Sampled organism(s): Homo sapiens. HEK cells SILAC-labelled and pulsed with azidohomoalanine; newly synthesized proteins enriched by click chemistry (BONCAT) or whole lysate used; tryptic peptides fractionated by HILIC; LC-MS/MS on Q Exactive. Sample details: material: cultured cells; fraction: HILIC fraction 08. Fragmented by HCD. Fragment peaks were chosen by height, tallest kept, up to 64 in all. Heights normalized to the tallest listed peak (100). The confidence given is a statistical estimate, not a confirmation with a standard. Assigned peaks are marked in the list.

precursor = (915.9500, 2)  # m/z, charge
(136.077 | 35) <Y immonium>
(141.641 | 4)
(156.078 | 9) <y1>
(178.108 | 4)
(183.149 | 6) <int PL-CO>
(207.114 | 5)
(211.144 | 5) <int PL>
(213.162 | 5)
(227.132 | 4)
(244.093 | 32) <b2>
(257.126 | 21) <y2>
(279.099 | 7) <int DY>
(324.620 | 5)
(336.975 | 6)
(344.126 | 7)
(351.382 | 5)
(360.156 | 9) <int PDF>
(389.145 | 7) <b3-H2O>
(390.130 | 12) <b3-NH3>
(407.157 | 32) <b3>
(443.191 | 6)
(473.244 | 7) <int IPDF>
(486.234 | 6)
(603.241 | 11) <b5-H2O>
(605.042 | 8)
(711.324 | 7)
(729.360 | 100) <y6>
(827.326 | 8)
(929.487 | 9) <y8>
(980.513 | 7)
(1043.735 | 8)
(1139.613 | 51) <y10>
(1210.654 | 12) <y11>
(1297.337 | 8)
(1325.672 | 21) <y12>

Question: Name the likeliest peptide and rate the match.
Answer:
1) QDYVDAPLSIPDFLTH | 0.99

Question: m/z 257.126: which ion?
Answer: m/z: 257.126 | Ion: y2 | Description: the last 2 residues (TH), charge 1+